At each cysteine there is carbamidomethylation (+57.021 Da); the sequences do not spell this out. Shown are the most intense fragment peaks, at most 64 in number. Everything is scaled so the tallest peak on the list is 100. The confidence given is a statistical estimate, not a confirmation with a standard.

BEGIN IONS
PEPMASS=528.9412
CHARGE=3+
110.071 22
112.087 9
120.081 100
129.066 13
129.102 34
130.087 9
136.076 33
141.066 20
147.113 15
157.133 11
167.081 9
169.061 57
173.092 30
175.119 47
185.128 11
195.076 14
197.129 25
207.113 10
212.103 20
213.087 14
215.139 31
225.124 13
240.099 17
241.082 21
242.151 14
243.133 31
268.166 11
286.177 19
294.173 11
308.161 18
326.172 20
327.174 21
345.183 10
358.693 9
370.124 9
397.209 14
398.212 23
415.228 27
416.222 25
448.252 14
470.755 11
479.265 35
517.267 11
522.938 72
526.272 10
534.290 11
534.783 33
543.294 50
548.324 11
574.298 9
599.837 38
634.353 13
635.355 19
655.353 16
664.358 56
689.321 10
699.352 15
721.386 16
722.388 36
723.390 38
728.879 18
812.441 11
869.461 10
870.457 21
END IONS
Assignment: QEELQQLEQQRR (confidence 99%)
PTMs: none
Elemental formula: C64H109N23O24
Monoisotopic mass: 1583.8016 Da
Mass error: +0.1 ppm
Share of listed intensity explained: 34%
Bonds covered: 8 of 11
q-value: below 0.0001
Protein match: Plectin (PLEC, Q15149)
Neutral mass: 1583.802 Da
Fragment annotation:
- 175.119: y1
- 294.173: y4²⁺
- 358.693: y5²⁺
- 479.265: y7²⁺
- 543.294: y8²⁺
- 599.837: y9²⁺
- 664.358: y10²⁺
- 728.879: y11²⁺
- 699.352: y5-NH3
- 812.441: y6-NH3
- 470.755: y7-NH3²⁺
- 534.290: y8-H2O²⁺
- 534.783: y8-NH3²⁺
- 655.353: y10-H2O²⁺
- 240.099: b2-H2O
- 241.082: b2-NH3
- 370.124: b3-NH3
- 522.938: precursor-H2O³⁺
- 112.087: immonium R-NH3

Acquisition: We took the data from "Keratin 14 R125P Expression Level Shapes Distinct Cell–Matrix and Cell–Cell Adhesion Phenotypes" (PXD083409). Species sampled: Homo sapiens. Experimental condition: material: integrin adhesion complexes from keratinocytes; time: 72 h culture; extract: DTBP-crosslinked integrin adhesion complex isolation, in-gel trypsin digestion. Protein digestion was performed with trypsin. The spectra were recorded on Q Exactive HF.